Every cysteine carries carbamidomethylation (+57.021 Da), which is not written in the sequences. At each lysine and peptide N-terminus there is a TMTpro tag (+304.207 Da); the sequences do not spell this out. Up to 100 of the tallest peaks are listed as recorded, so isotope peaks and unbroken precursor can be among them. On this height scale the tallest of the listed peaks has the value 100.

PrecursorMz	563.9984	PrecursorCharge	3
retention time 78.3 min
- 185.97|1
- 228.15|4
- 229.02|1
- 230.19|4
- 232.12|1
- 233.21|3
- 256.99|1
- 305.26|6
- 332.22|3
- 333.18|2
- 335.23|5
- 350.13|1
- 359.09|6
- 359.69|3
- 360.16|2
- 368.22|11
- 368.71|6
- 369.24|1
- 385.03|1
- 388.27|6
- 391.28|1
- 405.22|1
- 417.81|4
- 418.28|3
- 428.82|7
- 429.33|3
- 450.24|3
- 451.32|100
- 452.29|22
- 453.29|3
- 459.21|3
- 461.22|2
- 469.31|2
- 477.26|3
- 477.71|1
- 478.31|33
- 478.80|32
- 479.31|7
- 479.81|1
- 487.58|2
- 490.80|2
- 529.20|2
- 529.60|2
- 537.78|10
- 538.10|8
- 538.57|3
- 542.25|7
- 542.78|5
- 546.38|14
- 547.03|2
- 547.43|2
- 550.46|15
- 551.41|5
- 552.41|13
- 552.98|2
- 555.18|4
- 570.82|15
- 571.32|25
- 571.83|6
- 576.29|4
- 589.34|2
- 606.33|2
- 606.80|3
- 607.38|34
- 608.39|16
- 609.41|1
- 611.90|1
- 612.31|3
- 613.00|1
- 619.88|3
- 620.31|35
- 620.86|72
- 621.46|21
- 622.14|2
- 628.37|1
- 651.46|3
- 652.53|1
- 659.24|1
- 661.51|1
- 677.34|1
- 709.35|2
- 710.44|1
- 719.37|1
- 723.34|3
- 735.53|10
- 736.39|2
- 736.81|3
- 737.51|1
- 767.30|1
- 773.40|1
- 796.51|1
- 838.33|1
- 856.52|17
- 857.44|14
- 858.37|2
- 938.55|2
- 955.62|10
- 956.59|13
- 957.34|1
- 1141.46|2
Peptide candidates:
1. FEAGFVQGVK [very strong]
Molecular formula: C67[13C]14H126N14[15N]4O20
Calculated monoisotopic mass: 1688.9747 Da
Explained intensity: 38%
Bonds covered: 6 of 9
Order taken from the database: E2-F5
Assigned peaks: 451.32 is y1, 550.46 is y2, 607.38 is y3, 735.53 is y4, 368.22 is y4 2+, 417.81 is y5 2+, 619.88 is y9 2+, 856.52 is b5, 428.82 is b5 2+, 955.62 is b6, 478.31 is b6 2+, 570.82 is b8 2+, 551.41 is y2 isotope, 608.39 is y3 isotope, 736.39 is y4 isotope

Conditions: The sample was obtained from Streptomyces formicae. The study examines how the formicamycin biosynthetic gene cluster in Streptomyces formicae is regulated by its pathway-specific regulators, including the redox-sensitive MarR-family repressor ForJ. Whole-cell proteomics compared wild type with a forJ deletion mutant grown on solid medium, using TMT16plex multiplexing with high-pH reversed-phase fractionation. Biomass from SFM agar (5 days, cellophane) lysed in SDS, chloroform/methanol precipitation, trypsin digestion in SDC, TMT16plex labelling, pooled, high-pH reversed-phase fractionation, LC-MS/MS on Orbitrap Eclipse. Recorded for this sample: material: whole-cell biomass; medium: SFM agar; time: 5 days growth. Proteins were subjected to digestion with trypsin. Measured on Orbitrap Eclipse (CID). Expect fragment mass errors of up to 0.5 m/z.